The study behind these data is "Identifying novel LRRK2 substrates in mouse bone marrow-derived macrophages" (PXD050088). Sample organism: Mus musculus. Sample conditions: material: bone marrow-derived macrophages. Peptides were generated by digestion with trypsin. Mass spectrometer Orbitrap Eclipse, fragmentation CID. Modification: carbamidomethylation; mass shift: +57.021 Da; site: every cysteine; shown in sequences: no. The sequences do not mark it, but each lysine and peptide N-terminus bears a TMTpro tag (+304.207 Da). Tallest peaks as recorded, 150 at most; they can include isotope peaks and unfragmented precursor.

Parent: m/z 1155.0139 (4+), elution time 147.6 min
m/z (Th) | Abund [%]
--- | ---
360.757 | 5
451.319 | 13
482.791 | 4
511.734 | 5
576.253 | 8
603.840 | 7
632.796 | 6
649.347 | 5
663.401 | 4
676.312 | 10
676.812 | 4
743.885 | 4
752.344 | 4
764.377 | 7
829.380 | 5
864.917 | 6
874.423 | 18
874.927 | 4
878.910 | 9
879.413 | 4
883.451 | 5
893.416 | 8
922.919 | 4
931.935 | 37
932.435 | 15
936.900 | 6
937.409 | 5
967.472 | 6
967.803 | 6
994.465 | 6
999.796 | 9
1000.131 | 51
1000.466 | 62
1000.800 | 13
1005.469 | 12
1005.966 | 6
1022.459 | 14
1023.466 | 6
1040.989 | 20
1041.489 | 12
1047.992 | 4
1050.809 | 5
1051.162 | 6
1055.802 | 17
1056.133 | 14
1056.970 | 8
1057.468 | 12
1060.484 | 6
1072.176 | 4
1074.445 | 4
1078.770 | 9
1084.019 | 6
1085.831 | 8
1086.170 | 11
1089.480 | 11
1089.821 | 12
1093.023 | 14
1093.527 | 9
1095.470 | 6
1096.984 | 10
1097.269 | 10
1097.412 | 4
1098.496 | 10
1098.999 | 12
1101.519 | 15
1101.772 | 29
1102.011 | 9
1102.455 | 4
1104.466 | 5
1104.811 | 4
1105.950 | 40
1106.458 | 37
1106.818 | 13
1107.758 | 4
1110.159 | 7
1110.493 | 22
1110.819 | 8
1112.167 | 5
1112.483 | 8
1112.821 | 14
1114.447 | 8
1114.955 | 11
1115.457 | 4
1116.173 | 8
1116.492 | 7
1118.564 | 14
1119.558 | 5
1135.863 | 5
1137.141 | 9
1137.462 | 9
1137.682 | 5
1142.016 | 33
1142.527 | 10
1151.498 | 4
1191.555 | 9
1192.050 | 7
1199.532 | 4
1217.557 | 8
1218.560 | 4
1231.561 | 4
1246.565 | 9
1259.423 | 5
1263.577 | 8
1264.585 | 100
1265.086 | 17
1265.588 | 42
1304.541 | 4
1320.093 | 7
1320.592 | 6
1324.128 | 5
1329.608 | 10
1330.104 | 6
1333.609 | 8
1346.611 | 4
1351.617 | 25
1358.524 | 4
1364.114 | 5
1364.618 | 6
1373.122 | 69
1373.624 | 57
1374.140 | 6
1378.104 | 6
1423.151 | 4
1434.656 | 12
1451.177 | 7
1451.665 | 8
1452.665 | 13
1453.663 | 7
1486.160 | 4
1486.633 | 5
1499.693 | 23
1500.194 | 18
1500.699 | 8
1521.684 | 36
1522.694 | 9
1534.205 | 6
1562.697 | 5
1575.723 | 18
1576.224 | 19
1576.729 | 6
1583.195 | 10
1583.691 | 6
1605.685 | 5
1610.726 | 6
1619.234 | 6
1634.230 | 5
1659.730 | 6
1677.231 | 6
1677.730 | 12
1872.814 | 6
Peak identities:
451.319 → y1
360.757 → y3(2+)
482.791 → y5(2+)
603.840 → y7(2+)
743.885 → y9(2+)
874.423 → y11(2+)
931.935 → y12(2+)
1005.469 → y13(2+)
1040.989 → y14(2+)
1098.496 → y15(2+)
1142.016 → y16(2+)
1191.555 → y17(2+)
1329.608 → y19(2+)
1373.122 → y20(2+)
1451.177 → y22(2+)
1499.693 → y23(2+)
1000.131 → y23(3+)
1583.195 → y24(2+)
1055.802 → y24(3+)
1089.480 → y25(3+)
1677.231 → y26(2+)
649.347 → b3
764.377 → b4
893.416 → b5
1022.459 → b6
1151.498 → b7
1264.585 → b8
1351.617 → b9
1452.665 → b10
1872.814 → b14
1093.023 → y16-H3PO4(2+)
1324.128 → y20-H3PO4(2+)
1364.114 → y20-H2O(2+)
1534.205 → y24-H3PO4(2+)
1246.565 → b8-H2O
1333.609 → b9-H2O
1434.656 → b10-H2O
1521.684 → b11-H3PO4
994.465 → a6
874.927 → y11(2+) iso1
932.435 → y12(2+) iso1
1000.466 → y23(3+) iso1
1000.800 → y23(3+) iso2
1005.966 → y13(2+) iso1
1023.466 → b6 iso1
1041.489 → y14(2+) iso1
1056.133 → y24(3+) iso1
1089.821 → y25(3+) iso1
1093.527 → y16-H3PO4(2+) iso1
1098.999 → y15(2+) iso1
1142.527 → y16(2+) iso1
1192.050 → y17(2+) iso1
1265.588 → b8 iso1
1330.104 → y19(2+) iso1
1364.618 → y20-H2O(2+) iso1
1373.624 → y20(2+) iso1
1453.663 → b10 iso1
1500.194 → y23(2+) iso1
1500.699 → y23(2+) iso2
1522.694 → b11-H3PO4 iso1
1583.691 → y24(2+) iso1
1677.730 → y26(2+) iso1
Peptide: SQEDEEEISTS[Phospho]PGVSEFVSDAFDTCS[Phospho]LNQEDLRK, probability 80% or SQEDEEEISTS[Phospho]PGVSEFVSDAFDT[Phospho]CSLNQEDLRK, probability 15%
Too few site-determining ions to place the modification firmly.
Protein: Synapse-associated protein 1 (Syap1, Q9D5V6)
Neutral mass: 4616.026 Da